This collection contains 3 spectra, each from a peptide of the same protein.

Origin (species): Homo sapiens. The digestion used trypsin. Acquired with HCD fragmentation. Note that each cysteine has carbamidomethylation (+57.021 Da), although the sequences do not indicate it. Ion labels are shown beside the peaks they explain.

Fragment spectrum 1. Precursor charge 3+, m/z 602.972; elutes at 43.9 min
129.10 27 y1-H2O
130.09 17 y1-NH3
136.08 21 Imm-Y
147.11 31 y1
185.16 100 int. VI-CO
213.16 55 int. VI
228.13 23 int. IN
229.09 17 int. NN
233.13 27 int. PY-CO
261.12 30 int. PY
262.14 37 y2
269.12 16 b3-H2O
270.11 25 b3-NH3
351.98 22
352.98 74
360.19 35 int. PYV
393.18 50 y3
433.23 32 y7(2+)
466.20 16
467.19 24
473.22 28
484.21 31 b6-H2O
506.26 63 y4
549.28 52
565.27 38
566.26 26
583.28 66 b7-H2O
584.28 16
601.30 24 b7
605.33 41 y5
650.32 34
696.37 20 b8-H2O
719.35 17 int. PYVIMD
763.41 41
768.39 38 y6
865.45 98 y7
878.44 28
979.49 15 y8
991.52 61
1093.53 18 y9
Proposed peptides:
  QGTAGSVINNPYVIMDK (firm, 99%)

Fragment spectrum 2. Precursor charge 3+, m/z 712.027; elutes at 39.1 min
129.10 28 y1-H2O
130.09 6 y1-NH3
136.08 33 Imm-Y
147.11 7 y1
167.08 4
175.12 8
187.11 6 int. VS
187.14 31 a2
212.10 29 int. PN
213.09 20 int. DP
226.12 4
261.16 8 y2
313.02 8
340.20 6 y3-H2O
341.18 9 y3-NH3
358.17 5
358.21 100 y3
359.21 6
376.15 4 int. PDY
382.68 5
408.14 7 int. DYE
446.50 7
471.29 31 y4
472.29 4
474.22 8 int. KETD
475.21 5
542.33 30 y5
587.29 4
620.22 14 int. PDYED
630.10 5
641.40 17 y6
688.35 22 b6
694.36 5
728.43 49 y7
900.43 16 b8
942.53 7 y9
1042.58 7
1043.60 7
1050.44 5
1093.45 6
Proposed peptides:
  TIKETDPDYEDVSVALPNK (good, 90%)

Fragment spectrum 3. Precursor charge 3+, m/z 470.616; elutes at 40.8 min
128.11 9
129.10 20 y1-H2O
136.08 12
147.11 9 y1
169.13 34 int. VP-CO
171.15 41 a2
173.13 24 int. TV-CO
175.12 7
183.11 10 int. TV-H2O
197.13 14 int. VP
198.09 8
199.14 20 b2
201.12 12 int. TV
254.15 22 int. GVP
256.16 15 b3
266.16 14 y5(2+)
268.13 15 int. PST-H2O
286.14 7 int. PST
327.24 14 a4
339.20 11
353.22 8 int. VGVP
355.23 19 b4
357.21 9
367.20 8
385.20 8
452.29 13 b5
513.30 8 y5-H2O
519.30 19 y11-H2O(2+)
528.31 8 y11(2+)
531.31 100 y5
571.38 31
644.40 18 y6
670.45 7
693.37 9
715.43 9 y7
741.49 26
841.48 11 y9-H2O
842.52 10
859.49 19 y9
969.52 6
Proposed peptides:
  VVGVPVGSALPSTVK (firm, 99%)

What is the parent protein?
YEATS domain-containing protein 2 (YEATS2, Q9ULM3).

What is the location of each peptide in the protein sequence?
TIKETDPDYEDVSVALPNK (7-25), QGTAGSVINNPYVIMDK (488-504), VVGVPVGSALPSTVK (650-664).

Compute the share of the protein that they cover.
They cover 4% of the protein, 51 of its 1422 residues.